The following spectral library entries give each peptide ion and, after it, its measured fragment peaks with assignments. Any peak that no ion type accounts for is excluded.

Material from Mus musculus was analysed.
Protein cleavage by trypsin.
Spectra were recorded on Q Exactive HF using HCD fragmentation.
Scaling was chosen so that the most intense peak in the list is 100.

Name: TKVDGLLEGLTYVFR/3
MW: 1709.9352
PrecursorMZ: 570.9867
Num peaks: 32
120.081 7 imm(F)
136.076 14 imm(Y)
143.118 10 int GL-CO
171.113 7 int GL
175.119 21 y1
199.180 24 int LL-CO
215.139 8 int LT
227.176 9 int LL
230.150 10 b2
237.123 19 int TY-CO
243.134 8 int LE
265.119 8 int TY
272.125 6 int VDG
286.140 9 int DGL
300.156 6 int LEG
305.162 8 y2-NH3
322.186 20 y2
419.236 6 y7-H2O^2+
421.255 47 y3
444.246 8 b4
584.319 69 y4
596.342 6 b6-H2O
614.350 37 b6
685.366 100 y5
727.434 18 b7
798.452 11 y6
837.466 13 y7-H2O
855.473 49 y7
913.496 26 b9
966.508 13 y8-H2O
984.515 23 y8
1026.581 7 b10
Confidence: 0.98